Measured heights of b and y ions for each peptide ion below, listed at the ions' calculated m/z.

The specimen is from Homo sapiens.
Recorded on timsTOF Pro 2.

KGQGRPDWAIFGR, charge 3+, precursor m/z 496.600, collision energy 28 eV
* 232.1404   20% (y2)
* 370.1959   45% (b7++)
* 371.2037   13% (b4)
* 379.2088   27% (y3)
* 432.7218   24% (y7++)
* 481.2481   23% (y8++)
* 492.2929   31% (y4)
* 498.7541   37% (b9++)
* 559.2987   11% (y9++)
* 563.3300   10% (y5)
* 587.8094   31% (y10++)
* 651.8387   4% (y11++)
* 680.3495   100% (y12++)
* 739.3846   9% (b7)
* 749.4093   9% (y6)
* 864.4363   10% (y7)
* 961.4890   23% (y8)
* 1109.5851   18% (b10)

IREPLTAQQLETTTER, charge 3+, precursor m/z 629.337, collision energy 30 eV
* 304.1616   31% (y2)
* 399.2350   28% (b3)
* 405.2092   12% (y3)
* 425.2193   31% (y7++)
* 455.2613   38% (b8++)
* 496.2878   14% (b4)
* 506.2569   92% (y4)
* 519.2905   78% (b9++)
* 575.8326   60% (b10++)
* 607.3046   86% (y5)
* 609.3719   26% (b5)
* 639.3203   31% (y11++)
* 710.4196   51% (b6)
* 736.3472   31% (y6)
* 781.4567   47% (b7)
* 849.4312   38% (y7)
* 909.5153   100% (b8)
* 977.4898   35% (y8)
* 1037.5739   62% (b9)

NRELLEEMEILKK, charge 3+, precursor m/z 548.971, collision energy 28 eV
* 271.1513   18% (b2)
* 275.2078   20% (y2)
* 315.7129   26% (y5++)
* 378.2060   15% (b6++)
* 388.2918   36% (y3)
* 400.1939   20% (b3)
* 501.3759   18% (y4)
* 510.2757   34% (y8++)
* 513.2780   100% (b4)
* 626.3621   70% (b5)
* 630.4185   46% (y5)
* 755.4046   25% (b6)
* 761.4590   25% (y6)
* 884.4472   26% (b7)
* 890.5016   42% (y7)
* 1019.5442   18% (y8)
* 1144.5303   21% (b9)

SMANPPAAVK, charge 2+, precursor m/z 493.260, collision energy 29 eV
* 219.0798   15% (b2)
* 290.1169   8% (b3)
* 317.2183   9% (y3)
* 388.2554   16% (y4)
* 404.1598   7% (b4)
* 485.3082   49% (y5)
* 582.3610   100% (y6)
* 696.4039   32% (y7)
* 740.3396   4% (b8)
* 767.4410   25% (y8)

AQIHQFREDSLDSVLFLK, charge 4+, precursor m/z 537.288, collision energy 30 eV
* 260.1969   87% (y2)
* 313.1870   28% (b3)
* 407.2653   30% (y3)
* 520.3494   100% (y4)
* 563.2755   92% (b9++)
* 606.7914   62% (b10++)
* 619.4178   12% (y5)
* 663.3335   29% (b11++)
* 706.4498   70% (y6)
* 720.8469   28% (b12++)
* 725.3729   11% (b6)
* 813.8972   58% (b14++)
* 821.4767   63% (y7)

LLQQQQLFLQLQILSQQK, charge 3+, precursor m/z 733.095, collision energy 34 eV
* 355.2340   59% (b3)
* 403.2299   11% (y3)
* 483.2926   58% (b4)
* 490.2620   100% (y4)
* 603.3461   26% (y5)
* 611.3511   28% (b5)
* 716.4301   83% (y6)
* 739.4097   12% (b6)
* 844.4887   61% (y7)
* 852.4938   36% (b7)
* 957.5728   30% (y8)
* 999.5622   29% (b8)
* 1085.6313   34% (y9)
* 1112.6462   40% (b9)
* 1240.7048   30% (b10)

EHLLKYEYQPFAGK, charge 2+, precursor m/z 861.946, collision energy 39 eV
* 267.1088   79% (b2)
* 275.1714   59% (y3)
* 380.1928   63% (b3)
* 422.2398   76% (y4)
* 493.2769   72% (b4)
* 519.2925   74% (y5)
* 647.3511   32% (y6)
* 810.4145   51% (y7)
* 939.4570   13% (y8)
* 1102.5204   14% (y9)
* 1204.5997   30% (b9)
* 1230.6154   37% (y10)
* 1343.6995   100% (y11)
* 1519.7579   13% (b12)